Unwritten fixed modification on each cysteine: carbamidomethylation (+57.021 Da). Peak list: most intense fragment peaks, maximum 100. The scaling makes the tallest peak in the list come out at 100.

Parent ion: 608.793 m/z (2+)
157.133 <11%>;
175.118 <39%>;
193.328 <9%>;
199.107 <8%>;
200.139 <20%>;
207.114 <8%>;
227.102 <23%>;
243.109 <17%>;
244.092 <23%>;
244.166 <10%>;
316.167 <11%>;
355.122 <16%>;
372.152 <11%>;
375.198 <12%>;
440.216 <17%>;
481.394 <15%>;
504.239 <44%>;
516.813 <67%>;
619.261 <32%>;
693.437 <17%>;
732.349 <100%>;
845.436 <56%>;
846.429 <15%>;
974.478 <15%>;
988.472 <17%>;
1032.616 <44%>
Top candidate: GANEILDEAER
Est. probability: 0.99
Monoisotopic mass: 1215.5731 Da
Matched intensity: 56%
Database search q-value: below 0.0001
From protein: Replicative DNA helicase (dnaB, Q9HUN3)
Protein positions: 146-156
Organism: Pseudomonas aeruginosa
Precursor neutral mass: 1215.571 Da
Fragment annotation:
175.118  y1
375.198  y3
504.239  y4
619.261  y5
732.349  y6
845.436  y7
974.478  y8
243.109  b3
372.152  b4
355.122  b4-NH3
244.092  NE internal

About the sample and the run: The biological material was derived from Pseudomonas aeruginosa PAO1. The sample: material: cells; medium: M9 minimal medium; time: 16 h (mid-log phase). Proteolysis was carried out with trypsin. Instrument for these spectra: Q Exactive.